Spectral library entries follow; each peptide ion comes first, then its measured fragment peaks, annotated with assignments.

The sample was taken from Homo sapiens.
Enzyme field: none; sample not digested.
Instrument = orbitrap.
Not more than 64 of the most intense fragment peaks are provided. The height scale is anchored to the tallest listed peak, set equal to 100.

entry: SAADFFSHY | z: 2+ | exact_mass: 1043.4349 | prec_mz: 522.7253
Product m/z|height|annotation
131.082|100|a2
159.077|79|b2
319.141|33|y2
120.081|22|Imm-F
110.072|21|Imm-H
406.174|21|y3
886.376|19|y7
86.097|18|
700.309|14|y5
225.099|13|internal-SH
553.241|13|y4
815.339|12|y6
173.104|8|
230.114|6|b3
187.072|6|internal-AD
185.093|6|
372.167|5|internal-FSH
115.087|4|internal-AA-CO
132.102|4|
705.304|4|
301.129|4|y2-H2O
345.141|4|b4
84.082|4|
143.082|4|internal-AA
281.125|3|
601.115|3|
677.307|3|
868.371|3|y7-H2O
166.086|3|
84.045|3|
235.109|3|internal-FS
218.588|3|
136.076|3|Imm-Y
687.292|3|
197.104|3|internal-SH-CO
606.267|3|
189.124|3|
143.118|3|
101.071|3|
334.143|3|internal-ADF
182.082|3|y1
519.237|3|internal-FFSH
634.264|2|
263.104|2|internal-DF
258.109|2|internal-AAD
388.164|2|y3-H2O
102.056|2|
156.077|2|
535.233|2|y4-H2O
354.158|2|internal-FSH-H2O
201.124|2|
249.091|2|
129.102|2|
208.072|2|
599.117|2|
491.241|1|
302.060|1|
267.149|1|internal-FF-CO
207.087|1|internal-SH-H2O
295.145|1|internal-FF
550.237|1|
798.330|1|
167.055|1|
138.067|1|
Reliability: 99%

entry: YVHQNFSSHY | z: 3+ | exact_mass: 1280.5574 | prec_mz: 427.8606
Product m/z|height|annotation
136.076|100|Imm-Y
110.072|75|Imm-H
120.081|64|Imm-F
359.029|42|
215.139|28|
197.128|26|
1281.569|25|precursor
493.206|23|y4
319.141|22|y2
237.135|18|internal-VH
138.056|18|
1283.465|16|
977.349|15|
147.044|12|
225.099|12|internal-SH
119.050|11|
129.066|10|
406.173|10|y3
266.126|10|internal-HQ
400.198|9|b3
331.116|9|
235.145|9|a2
129.103|9|
312.130|8|internal-SSH
333.104|7|
467.163|7|
126.055|6|
91.055|6|
182.081|5|y1
276.110|5|
294.121|5|internal-SSH-H2O
642.295|5|b5
102.056|5|
168.066|5|
409.860|4|
528.257|4|b4
218.116|4|
521.176|4|
380.168|4|internal-HQN
156.077|4|
399.982|4|
209.141|4|internal-VH-CO
165.055|3|
101.072|3|Imm-Q
510.224|3|y8^2+
371.144|3|
865.349|3|y7-NH3
640.274|3|y5
225.123|2|
643.309|2|
220.108|2|
155.093|2|
625.276|2|b5-NH3
197.106|2|
467.686|2|
372.676|2|
499.690|2|
882.385|2|
754.325|2|
144.066|2|
347.787|2|
387.637|2|
347.111|2|
301.128|2|y2-H2O
Reliability: 99%

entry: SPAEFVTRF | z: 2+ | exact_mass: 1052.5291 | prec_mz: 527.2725
Product m/z|height|annotation
869.450|100|y7
669.373|80|y5
120.081|80|Imm-F
798.413|79|y6
157.097|58|a2
185.092|47|b2
522.304|40|y4
256.130|29|b3
86.097|24|
169.097|19|internal-PA
423.238|17|y3
141.102|15|internal-PA-CO
385.172|15|b4
238.119|14|b3-H2O
298.141|12|internal-PAE
689.325|11|
166.087|11|y1
354.141|11|
110.072|10|
780.403|9|y6-H2O
102.056|9|Imm-E
187.109|8|
136.076|8|
473.253|7|
171.077|7|
201.088|7|internal-AE
467.226|7|
483.758|7|y8^2+
173.092|6|internal-AE-CO
84.045|6|Imm-E-H2O
199.071|6|
201.123|6|internal-VT
207.113|5|
267.108|5|
223.109|5|
651.347|5|
180.066|5|
322.187|4|y2
357.175|4|a4
251.151|4|
722.375|4|
129.102|3|
189.086|3|
126.055|3|
633.337|2|
241.130|2|
445.207|2|internal-PAEF
182.081|2|
595.318|2|
380.194|2|
348.154|2|internal-AEF
215.102|2|
217.081|2|
671.298|2|
406.211|2|y3-NH3
336.130|2|
215.139|2|
367.165|2|b4-H2O
524.248|2|
504.292|2|y4-H2O
725.366|2|
699.281|2|
300.133|2|
837.402|2|
Reliability: 99%

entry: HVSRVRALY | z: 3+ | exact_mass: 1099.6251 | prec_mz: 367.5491
Product m/z|height|annotation
110.072|100|Imm-H
963.572|80|y8
1100.632|79|precursor
937.573|52|
136.076|31|Imm-Y
86.097|26|Imm-L/I
182.081|20|y1
789.441|19|b7-NH3
864.505|19|y7
800.509|19|
209.140|18|a2
165.055|11|
237.135|10|b2
824.485|9|
847.478|9|y7-NH3
718.409|8|b6-NH3
902.535|7|b8-NH3
761.451|7|
129.102|5|
701.442|5|
349.037|4|
120.081|4|
621.372|4|y5
652.387|4|
84.082|4|
164.118|3|
99.092|3|
138.066|3|
437.776|3|
84.045|3|
765.471|3|
553.321|3|
687.425|3|
287.255|2|
666.400|2|
946.550|2|y8-NH3
473.283|2|y8-H2O^2+
638.407|2|
412.746|2|
243.174|2|
920.540|2|
83.059|2|
93.046|2|
203.103|1|
93.038|1|
285.010|1|
237.091|1|
269.497|1|
891.568|1|
219.350|1|
297.860|1|
Reliability: 99%